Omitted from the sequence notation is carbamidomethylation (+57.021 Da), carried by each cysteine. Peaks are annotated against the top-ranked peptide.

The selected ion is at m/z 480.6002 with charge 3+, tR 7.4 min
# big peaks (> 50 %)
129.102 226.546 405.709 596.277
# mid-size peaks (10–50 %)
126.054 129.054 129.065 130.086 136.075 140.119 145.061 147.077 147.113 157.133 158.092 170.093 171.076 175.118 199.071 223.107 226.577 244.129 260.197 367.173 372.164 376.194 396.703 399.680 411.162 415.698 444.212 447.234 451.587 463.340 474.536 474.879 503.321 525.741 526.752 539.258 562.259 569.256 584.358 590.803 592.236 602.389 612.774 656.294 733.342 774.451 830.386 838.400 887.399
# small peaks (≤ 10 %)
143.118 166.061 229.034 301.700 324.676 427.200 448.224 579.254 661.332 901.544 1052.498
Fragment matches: y1-H2O 129.102, y1-NH3 130.086, b2 145.061, y1 147.113, y2 260.197, y5++ 301.700, b4 411.162, y12+++ 451.587, y4 503.321, b10++ 526.752, b5 539.258, b11++ 590.803, y5 602.389, b8 838.400, y8 901.544, b10 1052.498
Call: SGEHKEGIVDKIK
Posterior probability: 0.99
Modifications: none | Calculated mass: 1438.7780 Da | Precursor error: +0.5 ppm | Share of listed intensity explained: 24% | Cleavages seen: 9 of 12 | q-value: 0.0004 | From protein: Dehydrin HIRD11 (HIRD11, Q9SLJ2) | Protein positions: 38-50 | Protein's organism: Arabidopsis thaliana | Order not shown by the fragments: E3-H4, E6-I8

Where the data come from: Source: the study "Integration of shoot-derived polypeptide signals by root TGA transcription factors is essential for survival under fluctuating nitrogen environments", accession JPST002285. The material is from Arabidopsis thaliana. The proteins had been digested by trypsin. Instrument = Orbitrap Exploris 480; fragmentation = HCD.